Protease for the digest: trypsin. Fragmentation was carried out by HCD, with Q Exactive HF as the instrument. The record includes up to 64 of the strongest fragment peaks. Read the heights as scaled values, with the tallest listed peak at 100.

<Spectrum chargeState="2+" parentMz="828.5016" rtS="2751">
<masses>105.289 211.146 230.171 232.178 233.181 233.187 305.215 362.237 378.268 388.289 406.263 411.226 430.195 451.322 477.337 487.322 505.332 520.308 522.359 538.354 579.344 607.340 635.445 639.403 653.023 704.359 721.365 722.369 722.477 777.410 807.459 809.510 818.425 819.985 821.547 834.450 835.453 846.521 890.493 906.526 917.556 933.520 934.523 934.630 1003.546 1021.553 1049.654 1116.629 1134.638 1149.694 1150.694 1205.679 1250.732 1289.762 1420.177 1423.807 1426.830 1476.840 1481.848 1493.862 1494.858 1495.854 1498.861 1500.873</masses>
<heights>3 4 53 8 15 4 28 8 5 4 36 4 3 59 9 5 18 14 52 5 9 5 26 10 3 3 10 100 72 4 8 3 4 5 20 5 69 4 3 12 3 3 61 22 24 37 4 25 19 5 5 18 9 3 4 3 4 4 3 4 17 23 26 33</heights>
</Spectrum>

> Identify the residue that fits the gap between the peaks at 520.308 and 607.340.
Taking the difference yields 87.032, in agreement with serine (S), residue mass 87.032.

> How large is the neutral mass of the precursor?
1654.989 Da. Working: subtract the proton mass 1.00728 from the m/z, then multiply by 2.

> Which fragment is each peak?
451.322 (y1 +K[TMTpro]), 522.359 (y2 +A), 635.445 (y3 +L), 722.477 (y4 +S), 821.547 (y5 +V), 934.630 (y6 +L), 1049.654 (y7 +D), 1250.732 (y9 +NS), 406.263 (b1 +[TMTpro]-T), 520.308 (b2 +N), 607.340 (b3 +S), 722.369 (b4 +D), 835.453 (b5 +L), 934.523 (b6 +V), 1021.553 (b7 +S), 1134.638 (b8 +L), 1205.679 (b9 +A), 505.332 (y2-NH3), 704.359 (b4-H2O), 818.425 (b5-NH3), 1003.546 (b7-H2O), 1116.629 (b8-H2O), 378.268 (a1), 579.344 (a3), 807.459 (a5), 906.526 (a6), 819.985 (parent-NH3++), 430.195 (internal-NSDL), 305.215 (tag ion)

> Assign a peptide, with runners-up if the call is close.
[TMTpro]-TNSDLVSLAK[TMTpro] - 99%

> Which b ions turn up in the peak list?
b1, b2, b3, b4, b5, b6, b7, b8 and b9.

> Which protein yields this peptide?
Carbonyl reductase [NADPH] 2 (Cbr2, P08074), residues 40 to 49.

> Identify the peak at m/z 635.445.
For m/z 635.445, the assignment is y3: the last 3 residues (LAK), charge 1+.

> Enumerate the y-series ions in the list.
y1, y2, y3, y4, y5, y6, y7 and y9.